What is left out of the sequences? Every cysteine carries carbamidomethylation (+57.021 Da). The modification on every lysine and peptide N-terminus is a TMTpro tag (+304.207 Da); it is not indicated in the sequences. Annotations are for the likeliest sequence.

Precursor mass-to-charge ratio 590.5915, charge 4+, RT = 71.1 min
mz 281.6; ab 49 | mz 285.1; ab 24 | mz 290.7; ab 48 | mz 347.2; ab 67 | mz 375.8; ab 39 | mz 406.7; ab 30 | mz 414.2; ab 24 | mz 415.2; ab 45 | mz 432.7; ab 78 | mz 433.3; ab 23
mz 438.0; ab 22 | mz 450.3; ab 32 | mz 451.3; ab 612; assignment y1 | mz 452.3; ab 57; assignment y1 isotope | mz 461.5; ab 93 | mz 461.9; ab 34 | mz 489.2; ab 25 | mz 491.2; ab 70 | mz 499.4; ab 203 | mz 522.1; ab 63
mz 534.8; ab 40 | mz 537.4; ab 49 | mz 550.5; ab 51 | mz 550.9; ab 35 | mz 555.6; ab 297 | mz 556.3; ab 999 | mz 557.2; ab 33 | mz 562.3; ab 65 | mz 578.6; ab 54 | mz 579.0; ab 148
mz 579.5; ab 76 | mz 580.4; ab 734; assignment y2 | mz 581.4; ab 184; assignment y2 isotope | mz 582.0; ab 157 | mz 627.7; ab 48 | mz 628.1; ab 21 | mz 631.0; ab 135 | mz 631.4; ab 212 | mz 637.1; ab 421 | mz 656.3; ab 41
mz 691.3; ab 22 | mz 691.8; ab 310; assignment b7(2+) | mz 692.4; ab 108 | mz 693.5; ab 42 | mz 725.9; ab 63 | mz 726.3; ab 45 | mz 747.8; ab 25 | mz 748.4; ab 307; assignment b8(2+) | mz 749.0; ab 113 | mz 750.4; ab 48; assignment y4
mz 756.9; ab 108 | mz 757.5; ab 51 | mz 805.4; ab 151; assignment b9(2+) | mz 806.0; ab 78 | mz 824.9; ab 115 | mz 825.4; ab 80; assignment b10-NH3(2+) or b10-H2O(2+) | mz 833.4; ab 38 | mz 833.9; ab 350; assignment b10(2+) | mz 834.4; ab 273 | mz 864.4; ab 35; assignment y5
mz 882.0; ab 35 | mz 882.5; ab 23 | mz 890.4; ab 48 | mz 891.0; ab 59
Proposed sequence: DKESWGAINGLEK
Certainty: 99%
Modifications: only the fixed ones; Molecular formula: C87[13C]21H174N20[15N]6O31; Calculated mass: 2358.3365 Da; Matched intensity: 36%; Bond coverage: 6 of 12; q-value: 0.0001; Species: Streptomyces formicae; Order taken from the database: D1-A7

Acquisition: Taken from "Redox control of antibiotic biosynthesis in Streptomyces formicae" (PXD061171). Sample from Streptomyces formicae. Recorded for this sample: material: whole-cell biomass; medium: SFM agar; time: 5 days growth. Cleavage enzyme: trypsin. Peptides were fragmented with CID and the spectra were recorded on Orbitrap Eclipse. MS2 resolution: low (0.5 m/z tolerance).